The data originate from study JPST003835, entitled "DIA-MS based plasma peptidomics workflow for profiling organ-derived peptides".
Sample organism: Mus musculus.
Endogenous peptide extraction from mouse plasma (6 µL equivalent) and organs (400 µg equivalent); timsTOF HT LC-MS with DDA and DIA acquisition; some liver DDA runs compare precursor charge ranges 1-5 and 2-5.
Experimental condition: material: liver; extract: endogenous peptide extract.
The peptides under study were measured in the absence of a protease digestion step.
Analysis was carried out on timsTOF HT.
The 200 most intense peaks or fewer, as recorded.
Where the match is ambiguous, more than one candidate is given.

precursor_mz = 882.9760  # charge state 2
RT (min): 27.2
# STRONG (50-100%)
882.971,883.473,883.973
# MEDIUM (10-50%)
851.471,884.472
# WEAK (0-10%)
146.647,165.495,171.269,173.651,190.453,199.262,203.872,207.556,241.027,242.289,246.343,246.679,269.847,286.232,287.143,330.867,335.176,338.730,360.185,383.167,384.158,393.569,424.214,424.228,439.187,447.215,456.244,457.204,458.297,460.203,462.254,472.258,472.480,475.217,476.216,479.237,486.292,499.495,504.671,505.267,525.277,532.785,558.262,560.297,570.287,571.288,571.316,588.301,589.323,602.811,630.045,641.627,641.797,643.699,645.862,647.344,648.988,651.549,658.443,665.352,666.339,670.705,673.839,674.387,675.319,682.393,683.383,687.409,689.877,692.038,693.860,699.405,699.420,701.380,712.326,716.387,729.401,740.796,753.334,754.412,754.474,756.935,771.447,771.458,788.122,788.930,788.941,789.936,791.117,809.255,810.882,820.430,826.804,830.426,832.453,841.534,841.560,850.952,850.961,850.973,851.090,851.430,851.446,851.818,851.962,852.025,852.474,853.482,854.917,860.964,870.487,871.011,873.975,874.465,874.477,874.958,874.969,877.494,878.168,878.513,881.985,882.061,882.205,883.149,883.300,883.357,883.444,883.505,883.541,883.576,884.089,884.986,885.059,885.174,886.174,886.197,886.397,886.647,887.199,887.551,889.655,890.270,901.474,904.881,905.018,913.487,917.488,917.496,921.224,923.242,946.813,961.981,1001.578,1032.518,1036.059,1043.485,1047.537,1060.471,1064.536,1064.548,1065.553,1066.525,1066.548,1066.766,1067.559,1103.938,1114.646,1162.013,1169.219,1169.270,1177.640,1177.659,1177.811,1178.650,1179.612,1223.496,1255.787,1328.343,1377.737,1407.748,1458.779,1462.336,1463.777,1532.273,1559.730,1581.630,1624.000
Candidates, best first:
  TSAQSILFM[Oxidation]AKVNNPK [99%]
Chemical formula: C77H129N21O24S | Calculated mass: 1763.9240 Da | Share of listed intensity explained: 35% | Bond coverage: 11 of 15 | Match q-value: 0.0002 | Neutral mass: 1763.937 Da
Identified fragments:
457.204 → b5-H2O
472.258 → y4
475.217 → b5
476.216 → b5 iso1
532.785 → y9^2
570.287 → b6-H2O
571.288 → b6-H2O iso1
571.316 → y5
588.301 → b6
589.323 → y10^2
645.862 → y11^2
647.344 → b12^2
682.393 → y6-NH3
683.383 → b7-H2O
699.420 → y6
701.380 → b7
756.935 → y14-CH4SO^2
788.930 → y14^2
830.426 → b8-H2O
832.453 → y15^2
850.973 → p-CH4SO^2
873.975 → p-H2O^2
874.465 → p-NH3^2
874.477 → p-H2O^2 iso1
874.969 → p-NH3^2 iso1
882.971 → p^2
917.488 → y8
1047.537 → y9-NH3
1064.548 → y9
1065.553 → y9 iso1
1066.525 → b10
1066.548 → y9 iso2
1067.559 → y9 iso3
1177.640 → y10
1178.650 → y10 iso1
1377.737 → y12
1407.748 → b13